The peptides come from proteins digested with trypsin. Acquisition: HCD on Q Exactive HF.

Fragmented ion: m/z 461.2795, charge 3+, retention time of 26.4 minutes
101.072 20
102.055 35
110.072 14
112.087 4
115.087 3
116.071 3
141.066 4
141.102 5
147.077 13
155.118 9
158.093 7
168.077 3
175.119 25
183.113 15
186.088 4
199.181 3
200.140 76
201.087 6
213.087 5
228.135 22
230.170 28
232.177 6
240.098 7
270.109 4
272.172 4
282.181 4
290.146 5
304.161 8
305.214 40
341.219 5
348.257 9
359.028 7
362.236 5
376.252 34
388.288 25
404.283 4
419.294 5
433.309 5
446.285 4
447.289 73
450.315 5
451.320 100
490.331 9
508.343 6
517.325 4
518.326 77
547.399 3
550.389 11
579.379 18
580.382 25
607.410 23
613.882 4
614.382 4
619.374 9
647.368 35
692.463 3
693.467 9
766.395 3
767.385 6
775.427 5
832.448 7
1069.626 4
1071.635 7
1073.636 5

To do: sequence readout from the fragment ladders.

The neutral mass is 1380.817 Da for the 3+ precursor at m/z 461.2795.

y fragments, read from the C-terminus, starting with one water and one proton (19.018):
y1 451.320: +432.302 = K(+304.21)
y2 550.389: +99.069 = V
y3 607.410: +57.021 = G
Final y -> MH+: 774.41 = a stretch that the mass alone does not identify

b series | from N-terminus | start H+ (1.007):
b1 376.252: +375.245 = A with the terminal +304.21
b2 447.289: +71.037 = A
b3 518.326: +71.037 = A
b4 647.368: +129.042 = E
b5 775.427: +128.059 = Q
b6 832.448: +57.021 = G
Whole peptide (MH+, less water) minus the last b ion: 531.37 = a gap, perhaps K(+304.21) + V

The sequence assigned to this spectrum is (tmtpro)-AAAEQGVK(tmtpro), and its computed mass is 1380.822 Da.

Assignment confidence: confident
Ions assigned:
- 451.320: y1
- 550.389: y2
- 607.410: y3
- 376.252: b1
- 447.289: b2
- 518.326: b3
- 647.368: b4
- 775.427: b5
- 832.448: b6
- 433.309: y1-H2O
- 348.257: a1
- 419.294: a2
- 490.331: a3
- 619.374: a4
- 158.093: internal-QG-CO
- 186.088: internal-QG
- 201.087: internal-AE
- 101.072: Imm-Q
- 102.055: Imm-E
- 305.214: intact tag